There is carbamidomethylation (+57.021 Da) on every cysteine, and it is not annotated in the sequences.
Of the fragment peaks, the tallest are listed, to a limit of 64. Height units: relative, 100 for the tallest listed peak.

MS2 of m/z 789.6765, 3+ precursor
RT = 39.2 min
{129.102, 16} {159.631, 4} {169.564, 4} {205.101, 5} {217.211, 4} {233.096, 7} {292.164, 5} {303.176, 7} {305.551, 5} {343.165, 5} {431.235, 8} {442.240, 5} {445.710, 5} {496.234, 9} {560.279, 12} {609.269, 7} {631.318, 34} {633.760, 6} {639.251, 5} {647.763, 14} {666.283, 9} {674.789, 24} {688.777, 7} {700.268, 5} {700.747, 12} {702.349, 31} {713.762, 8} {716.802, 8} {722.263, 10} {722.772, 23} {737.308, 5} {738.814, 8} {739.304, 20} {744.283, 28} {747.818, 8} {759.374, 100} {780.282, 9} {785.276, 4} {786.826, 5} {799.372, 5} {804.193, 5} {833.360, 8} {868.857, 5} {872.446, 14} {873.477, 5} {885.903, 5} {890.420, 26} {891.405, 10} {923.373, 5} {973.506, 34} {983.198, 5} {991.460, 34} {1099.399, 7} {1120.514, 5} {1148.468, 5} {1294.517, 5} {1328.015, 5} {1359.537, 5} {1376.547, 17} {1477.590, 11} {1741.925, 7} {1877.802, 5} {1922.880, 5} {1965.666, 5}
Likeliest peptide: none found

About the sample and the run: This sample is of Schizosaccharomyces pombe origin. Tandem affinity purification of Cwf28-TAP complexes; DTT reduction, iodoacetamide alkylation, overnight trypsin digestion, C18 microtip cleanup; nanoLC C18 60-min gradient on Orbitrap Elite, DDA Top15 HCD; technical duplicates; MaxQuant iBAQ. Conditions of this sample: strain: h- cwf28-TAP::KanMX4; genotype: Cwf28 C-terminally TAP-tagged; material: tandem affinity purification eluate from cells; treatment: bait: Cwf28-TAP; medium: YE + 5S, 32 °C; extract: tandem affinity purification, tryptic digest. The digesting enzyme was trypsin. The instrument was LTQ Orbitrap Elite, and the fragmentation method was HCD.